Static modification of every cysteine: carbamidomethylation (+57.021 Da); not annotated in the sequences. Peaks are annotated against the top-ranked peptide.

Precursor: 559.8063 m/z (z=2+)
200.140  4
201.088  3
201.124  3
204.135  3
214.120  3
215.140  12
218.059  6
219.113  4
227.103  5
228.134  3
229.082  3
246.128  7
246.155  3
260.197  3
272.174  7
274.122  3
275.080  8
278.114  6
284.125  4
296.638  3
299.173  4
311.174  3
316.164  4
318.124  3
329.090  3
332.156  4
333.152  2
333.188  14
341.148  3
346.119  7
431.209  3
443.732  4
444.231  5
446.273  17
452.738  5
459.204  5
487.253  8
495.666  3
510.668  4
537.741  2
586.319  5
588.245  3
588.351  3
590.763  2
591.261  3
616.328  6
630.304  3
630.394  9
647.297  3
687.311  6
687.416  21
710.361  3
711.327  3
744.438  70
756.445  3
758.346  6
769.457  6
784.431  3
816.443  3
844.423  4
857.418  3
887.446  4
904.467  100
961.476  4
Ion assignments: 246.155 y2; 333.188 y3; 446.273 y4; 630.394 y6; 687.416 y7; 744.438 y8; 904.467 y9; 452.738 y9^2; 215.140 b2; 316.164 y3-NH3; 887.446 y9-NH3; 443.732 y9-H2O^2; 201.124 int. IS; 218.059 int. CG; 246.128 int. LC-CO; 274.122 int. LC; 275.080 int. CGG; 299.173 int. GGAL; 346.119 int. CGGA
Putative peptide: TLCGGALISAR
Probability correct: 99%
Explained intensity: 64% | Cleavages seen: 7 of 10 | Protein: CLIP domain-containing serine protease (LOC128200366, A0ABM3MDW9) | Location: 201-211 | Taxon: Galleria mellonella

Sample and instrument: The origin of the sample is Galleria mellonella. Conditions of this sample: material: saliva; time: larva; medium: beeswax. The protease here was trypsin. Instrument for these spectra: Q Exactive HF.